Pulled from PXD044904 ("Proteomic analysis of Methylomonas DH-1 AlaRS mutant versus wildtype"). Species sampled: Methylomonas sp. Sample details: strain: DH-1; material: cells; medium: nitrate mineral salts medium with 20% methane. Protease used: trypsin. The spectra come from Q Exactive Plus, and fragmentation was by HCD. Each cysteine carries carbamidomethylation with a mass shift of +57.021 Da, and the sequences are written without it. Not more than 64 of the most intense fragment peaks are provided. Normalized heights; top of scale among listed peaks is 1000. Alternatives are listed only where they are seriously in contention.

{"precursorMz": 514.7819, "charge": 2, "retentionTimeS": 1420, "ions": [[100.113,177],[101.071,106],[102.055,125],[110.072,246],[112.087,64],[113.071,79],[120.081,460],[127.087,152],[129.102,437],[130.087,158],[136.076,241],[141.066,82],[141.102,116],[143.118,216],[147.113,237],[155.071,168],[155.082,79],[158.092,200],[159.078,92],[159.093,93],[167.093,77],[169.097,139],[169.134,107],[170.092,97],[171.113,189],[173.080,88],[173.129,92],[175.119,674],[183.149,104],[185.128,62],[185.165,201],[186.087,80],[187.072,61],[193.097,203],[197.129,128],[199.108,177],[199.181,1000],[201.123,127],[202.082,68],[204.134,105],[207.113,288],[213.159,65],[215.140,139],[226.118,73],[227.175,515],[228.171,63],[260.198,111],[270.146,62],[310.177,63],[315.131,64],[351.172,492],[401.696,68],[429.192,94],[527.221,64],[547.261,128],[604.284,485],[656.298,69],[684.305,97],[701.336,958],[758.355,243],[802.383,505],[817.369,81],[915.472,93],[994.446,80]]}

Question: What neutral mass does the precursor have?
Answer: The m/z less the proton mass (1.00728), all multiplied by 2, is 1027.549 Da.

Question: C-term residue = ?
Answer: Arginine (R).

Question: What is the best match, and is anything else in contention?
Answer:
1. IITPGGWER, probability 0.99

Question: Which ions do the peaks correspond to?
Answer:
* 102.055 = immonium E
* 112.087 = immonium R-NH3
* 127.087 = internal-PG-CO
* 155.082 = internal-PG
* 158.092 = y1-NH3
* 159.093 = immonium W
* 171.113 = internal-TP-CO
* 175.119 = y1
* 197.129 = internal-IT-H2O
* 199.108 = internal-TP
* 199.181 = a2
* 215.140 = internal-IT
* 227.175 = b2
* 351.172 = y6++
* 401.696 = y7++
* 527.221 = internal-PGGWE
* 547.261 = y4
* 604.284 = y5
* 684.305 = y6-NH3
* 701.336 = y6
* 802.383 = y7
* 915.472 = y8

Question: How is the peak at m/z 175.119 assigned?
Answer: For m/z 175.119, the assignment is y1: the last residue (R), charge 1+.

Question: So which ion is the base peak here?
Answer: The ion a2 accounts for m/z 199.181: the first 2 residues (II), charge 1+, minus CO.

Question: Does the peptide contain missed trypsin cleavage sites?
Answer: None were missed.